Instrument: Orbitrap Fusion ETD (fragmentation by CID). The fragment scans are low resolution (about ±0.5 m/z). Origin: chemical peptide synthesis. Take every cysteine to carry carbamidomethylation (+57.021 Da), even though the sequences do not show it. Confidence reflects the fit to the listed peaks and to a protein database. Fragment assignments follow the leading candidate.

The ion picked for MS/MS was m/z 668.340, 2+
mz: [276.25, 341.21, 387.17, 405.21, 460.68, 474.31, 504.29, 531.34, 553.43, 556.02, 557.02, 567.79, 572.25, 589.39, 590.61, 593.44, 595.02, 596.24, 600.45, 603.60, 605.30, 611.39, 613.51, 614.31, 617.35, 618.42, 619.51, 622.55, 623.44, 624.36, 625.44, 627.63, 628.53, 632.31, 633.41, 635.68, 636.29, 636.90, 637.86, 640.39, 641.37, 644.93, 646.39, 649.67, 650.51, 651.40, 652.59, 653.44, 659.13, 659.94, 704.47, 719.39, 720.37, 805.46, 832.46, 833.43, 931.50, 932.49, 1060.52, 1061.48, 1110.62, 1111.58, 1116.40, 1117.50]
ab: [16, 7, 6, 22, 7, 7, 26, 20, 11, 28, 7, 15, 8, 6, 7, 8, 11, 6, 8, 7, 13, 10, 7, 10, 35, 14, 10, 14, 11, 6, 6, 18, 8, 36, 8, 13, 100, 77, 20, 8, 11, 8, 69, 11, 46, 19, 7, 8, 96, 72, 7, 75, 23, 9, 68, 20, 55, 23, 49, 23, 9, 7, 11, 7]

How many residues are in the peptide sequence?
A total of 12 residues.

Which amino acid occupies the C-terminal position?
R, arginine.

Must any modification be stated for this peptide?
Yes; oxidation on M1.

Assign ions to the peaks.
474.31 is y4 | 531.34 is y5 +G | 632.31 is y6 +T | 719.39 is y7 +S | 832.46 is y8 +L | 931.50 is y9 +V | 1060.52 is y10 +E | 595.02 is y11^2 +K | 276.25 is b2 +M(ox)K | 405.21 is b3 +E | 504.29 is b4 +V | 617.35 is b5 +L | 704.47 is b6 +S | 805.46 is b7 +T | 614.31 is y6-18 | 387.17 is b3-18 | 600.45 is b5-17 | 589.39 is a5 | 659.13 is parent-18^2 | 618.42 is b5 iso1 | 633.41 is y6 iso1 | 720.37 is y7 iso1 | 833.43 is y8 iso1 | 932.49 is y9 iso1 | 1061.48 is y10 iso1

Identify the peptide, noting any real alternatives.
M(ox)KEVLSTGQGNR
Confidence in the match: firm, 99%
Other candidates: nothing close

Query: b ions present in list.
b2, b3, b4, b5, b6 and b7.